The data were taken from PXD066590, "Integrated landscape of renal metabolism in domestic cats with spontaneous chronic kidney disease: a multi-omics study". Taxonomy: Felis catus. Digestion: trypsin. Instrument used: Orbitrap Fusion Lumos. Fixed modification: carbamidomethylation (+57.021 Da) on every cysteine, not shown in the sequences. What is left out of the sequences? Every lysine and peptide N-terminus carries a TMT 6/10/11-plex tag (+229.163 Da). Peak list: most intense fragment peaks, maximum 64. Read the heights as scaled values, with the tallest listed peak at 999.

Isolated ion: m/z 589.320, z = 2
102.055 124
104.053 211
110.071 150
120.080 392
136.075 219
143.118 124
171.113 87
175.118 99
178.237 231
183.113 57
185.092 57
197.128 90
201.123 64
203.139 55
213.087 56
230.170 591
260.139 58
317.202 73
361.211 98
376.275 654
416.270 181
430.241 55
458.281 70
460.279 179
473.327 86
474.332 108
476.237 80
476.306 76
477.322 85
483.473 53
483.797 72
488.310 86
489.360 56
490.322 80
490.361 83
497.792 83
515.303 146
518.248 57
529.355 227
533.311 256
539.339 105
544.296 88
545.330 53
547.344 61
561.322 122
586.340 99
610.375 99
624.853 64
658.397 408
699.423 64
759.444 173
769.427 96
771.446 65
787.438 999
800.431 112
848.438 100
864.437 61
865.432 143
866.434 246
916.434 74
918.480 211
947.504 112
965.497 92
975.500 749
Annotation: 203.139 y2 +LA; 317.202 b1 +S; 416.270 b2 +V; 529.355 b3 +L; 658.397 b4 +E; 787.438 b5 +E; 918.480 b6 +M; 975.500 b7 +G; 769.427 b5-H2O; 759.444 a5; 947.504 a7; 102.055 imm E; 104.053 imm M; 230.170 whole tag
Top hit: SVLEEMGLA
Match confidence: confident, 99%
Elemental formula: C48[13C]4H89N10[15N]O17S
Calculated mass: 1176.6263 Da
Matched intensity: 42%
Bonds covered: 7 of 8
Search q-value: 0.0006
Neutral mass: 1176.625 Da
Residues the ladder does not order: L8-A9